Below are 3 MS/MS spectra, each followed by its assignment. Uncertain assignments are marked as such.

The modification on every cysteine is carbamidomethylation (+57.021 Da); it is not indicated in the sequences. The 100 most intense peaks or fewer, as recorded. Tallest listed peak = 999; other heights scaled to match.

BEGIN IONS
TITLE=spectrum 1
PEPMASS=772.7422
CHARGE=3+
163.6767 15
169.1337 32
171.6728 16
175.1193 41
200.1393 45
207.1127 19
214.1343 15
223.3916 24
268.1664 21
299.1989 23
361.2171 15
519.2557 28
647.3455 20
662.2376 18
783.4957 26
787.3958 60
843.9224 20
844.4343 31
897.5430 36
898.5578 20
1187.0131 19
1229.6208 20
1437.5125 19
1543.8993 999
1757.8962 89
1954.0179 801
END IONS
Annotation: y1 +R (175.12), y15++ (787.40), y17 +AL (1757.90), y19 +PV (1954.02), a2 (207.11), AK internal (200.14), PVA internal (268.17)
Top candidate: YAKPVALGITGPGMTAEQARER
Match probability: 60%

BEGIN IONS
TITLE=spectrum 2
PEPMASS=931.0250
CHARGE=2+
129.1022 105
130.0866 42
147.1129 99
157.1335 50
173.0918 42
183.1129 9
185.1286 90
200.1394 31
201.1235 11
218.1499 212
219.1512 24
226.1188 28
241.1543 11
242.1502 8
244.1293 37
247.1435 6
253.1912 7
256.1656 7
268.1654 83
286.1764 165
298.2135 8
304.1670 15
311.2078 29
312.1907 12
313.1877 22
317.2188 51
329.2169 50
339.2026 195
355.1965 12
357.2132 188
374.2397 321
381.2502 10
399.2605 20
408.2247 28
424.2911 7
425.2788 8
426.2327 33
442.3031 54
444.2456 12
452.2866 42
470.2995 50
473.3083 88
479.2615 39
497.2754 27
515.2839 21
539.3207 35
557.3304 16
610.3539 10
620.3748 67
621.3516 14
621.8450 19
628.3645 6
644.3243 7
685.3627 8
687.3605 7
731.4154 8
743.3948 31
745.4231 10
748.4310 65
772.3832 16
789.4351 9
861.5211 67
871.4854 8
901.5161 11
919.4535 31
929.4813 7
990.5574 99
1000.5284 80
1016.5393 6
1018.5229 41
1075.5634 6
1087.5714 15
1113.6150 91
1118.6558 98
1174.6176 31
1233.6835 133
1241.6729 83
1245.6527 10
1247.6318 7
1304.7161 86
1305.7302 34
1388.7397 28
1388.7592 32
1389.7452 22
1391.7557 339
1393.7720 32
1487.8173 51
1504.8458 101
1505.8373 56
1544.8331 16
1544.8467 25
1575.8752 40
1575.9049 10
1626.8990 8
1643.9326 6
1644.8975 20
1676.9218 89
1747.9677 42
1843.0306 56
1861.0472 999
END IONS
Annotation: y1 +K (147.11), y2 +A (218.15), y3 +V (317.22), y4 +G (374.24), y5 +V (473.31), y6 +F (620.37), y7 +Q (748.43), y8 +I (861.52), y9 +E (990.56), y10 +K (1118.66), y11 +D (1233.68), y12 +A (1304.72), y13 +S (1391.76), y14 +L (1504.85), y15 +A (1575.88), y16 +T (1676.92), y17 +A (1747.97), b2 +LA (185.13), b3 +T (286.18), b4 +A (357.21), b5 +L (470.30), b6 +S (557.33), b7 +A (628.36), b8 +D (743.39), b9 +K (871.49), b10 +E (1000.53), b11 +I (1113.62), b12 +Q (1241.67), b13 +F (1388.74), b14 +V (1487.82), b15 +G (1544.83), y1-H2O (129.10), y1-NH3 (130.09), y2-H2O (200.14), y2-NH3 (201.12), y7-NH3 (731.42), b3-H2O (268.17), b4-H2O (339.20), b5-H2O (452.29), b6-H2O (539.32), b7-H2O (610.35), a2 (157.13), a4 (329.22), a5 (442.30), p (1861.05), AT internal (173.09), FV-CO internal (219.15), IQ internal (242.15), DK internal (244.13), FV internal (247.14), VGV internal (256.17), FVG internal (304.17), y12 13C (1305.73), b13 13C (1389.75), y14 13C (1505.84)
Top candidate: LATALSADKEIQFVGVAK
Match probability: 99%

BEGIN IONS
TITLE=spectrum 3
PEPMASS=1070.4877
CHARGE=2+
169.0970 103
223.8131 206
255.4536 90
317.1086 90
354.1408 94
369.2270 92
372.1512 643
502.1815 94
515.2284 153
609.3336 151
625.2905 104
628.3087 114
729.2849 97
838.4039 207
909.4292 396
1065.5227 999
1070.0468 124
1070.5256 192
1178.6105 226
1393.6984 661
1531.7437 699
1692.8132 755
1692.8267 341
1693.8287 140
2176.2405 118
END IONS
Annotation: y5 (625.29), y7 +NV (838.40), y8 +A (909.43), y10 +GV (1065.52), y11 +I (1178.61), y13 +NT (1393.70), y16 +PAM (1692.83), b4 (317.11), b8-H2O (729.28), PA internal (169.10), PAMNT internal (515.23), PAMNTI internal (628.31), y16 13C (1693.83)
Top candidate: GDSGMPAMNTIGVANVDEFSK
Match probability: 90%

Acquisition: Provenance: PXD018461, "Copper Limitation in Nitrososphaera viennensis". Organism of origin: Nitrososphaera viennensis EN76. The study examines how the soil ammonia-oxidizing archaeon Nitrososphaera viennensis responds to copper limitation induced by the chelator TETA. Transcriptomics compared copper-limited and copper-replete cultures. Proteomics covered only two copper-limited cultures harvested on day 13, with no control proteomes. Cleaved with trypsin. Spectrometer: Q Exactive Plus. Note that fragments of known charge are reported as if singly charged.